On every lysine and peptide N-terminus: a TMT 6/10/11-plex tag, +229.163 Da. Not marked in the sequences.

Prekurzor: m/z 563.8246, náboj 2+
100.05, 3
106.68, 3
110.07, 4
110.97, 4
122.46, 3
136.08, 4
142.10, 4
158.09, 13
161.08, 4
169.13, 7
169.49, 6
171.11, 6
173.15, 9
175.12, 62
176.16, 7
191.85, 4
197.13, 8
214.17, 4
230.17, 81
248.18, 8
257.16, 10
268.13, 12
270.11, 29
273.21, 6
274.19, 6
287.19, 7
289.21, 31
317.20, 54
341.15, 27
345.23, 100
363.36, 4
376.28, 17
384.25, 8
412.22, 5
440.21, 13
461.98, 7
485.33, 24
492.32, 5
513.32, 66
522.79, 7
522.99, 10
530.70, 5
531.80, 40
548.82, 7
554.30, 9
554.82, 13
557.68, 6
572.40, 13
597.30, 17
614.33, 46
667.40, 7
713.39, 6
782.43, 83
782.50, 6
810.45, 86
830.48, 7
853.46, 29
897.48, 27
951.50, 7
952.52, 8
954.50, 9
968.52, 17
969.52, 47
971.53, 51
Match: SPVPGDAVR (very strong, 99%)
PTMs: only the fixed ones | Elemental formula: C46[13C]4H84N13[15N]O15 | Theoretical neutral mass: 1125.6345 Da | Error: +0.1 ppm | Backbone bonds with an ion: 7 of 8 | Measured neutral mass: 1125.635 Da
Ions assigned:
345.23,y3
810.45,y8
782.43,b6
230.17,intact tag
513.32,b3
175.12,y1
317.20,b1
614.33,y6
289.21,a1
270.11,internal PGD
853.46,b7
341.15,internal PGDA
485.33,a3
597.30,y6-NH3
158.09,y1-NH3
554.82,p-H2O^2
440.21,internal PGDAV
257.16,y2-NH3
952.52,b8
197.13,internal PV
169.13,internal PV-CO
667.40,b5
274.19,y2
171.11,internal AV
713.39,y7

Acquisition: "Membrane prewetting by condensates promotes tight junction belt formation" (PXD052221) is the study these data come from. Sample: Canis lupus familiaris. Experimental condition: strain: MDCK-II. Digestion was done with trypsin. Data acquired on Orbitrap Fusion Lumos.